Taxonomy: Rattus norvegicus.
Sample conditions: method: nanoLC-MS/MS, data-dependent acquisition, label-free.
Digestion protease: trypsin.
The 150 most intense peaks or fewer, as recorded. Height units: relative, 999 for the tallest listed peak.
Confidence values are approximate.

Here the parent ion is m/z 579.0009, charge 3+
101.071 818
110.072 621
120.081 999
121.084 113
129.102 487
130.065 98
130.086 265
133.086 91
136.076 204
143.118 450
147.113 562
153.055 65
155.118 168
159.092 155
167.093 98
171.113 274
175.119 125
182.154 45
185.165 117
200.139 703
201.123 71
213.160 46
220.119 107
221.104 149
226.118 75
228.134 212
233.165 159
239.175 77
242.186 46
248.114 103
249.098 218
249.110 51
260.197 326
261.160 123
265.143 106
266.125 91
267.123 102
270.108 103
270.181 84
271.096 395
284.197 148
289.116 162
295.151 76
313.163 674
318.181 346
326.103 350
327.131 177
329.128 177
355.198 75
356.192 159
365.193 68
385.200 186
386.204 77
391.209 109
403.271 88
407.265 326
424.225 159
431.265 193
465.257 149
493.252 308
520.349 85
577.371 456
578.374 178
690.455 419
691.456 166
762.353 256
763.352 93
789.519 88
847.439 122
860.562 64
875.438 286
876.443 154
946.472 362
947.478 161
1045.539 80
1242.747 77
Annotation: y1 +K at 147.113; y2 +L at 260.197; y3 +F at 407.265; y4 +I at 520.349; y5 +G at 577.371; y6 +L at 690.455; y7 +V at 789.519; y8 +A at 860.562; y12 at 1242.747; b2 +[+57.0215]-AV at 228.134; b3 +Q at 356.192; b4 +H at 493.252; b7 +PDG at 762.353; b8 +L at 875.438; b9 +A at 946.472; b10 +V at 1045.539; y1-H2O at 129.102; y1-NH3 at 130.086; y2-H2O at 242.186; a1 at 101.071; a2 at 200.139; a4 at 465.257; a8 at 847.439; int. GL-CO at 143.118; int. GL at 171.113; int. VL-CO at 185.165; int. VL at 213.160; int. IF-CO at 233.165; int. IF at 261.160; int. QH at 266.125; int. PDG at 270.108; int. VLG at 270.181; int. LAV at 284.197; int. GIF at 318.181; int. VQH at 365.193; int. LGIF at 431.265; Imm-H at 110.072; Imm-F at 120.081; Imm-F iso1 at 121.084; y5 iso1 at 578.374; y6 iso1 at 691.456; b7 iso1 at 763.352; b8 iso1 at 876.443; b9 iso1 at 947.478
Matches: {"[+57.0215]-AVQHPDGLAVLGIFLK": "70%", "something else": "30%"}
Measured neutral mass: 1733.981 Da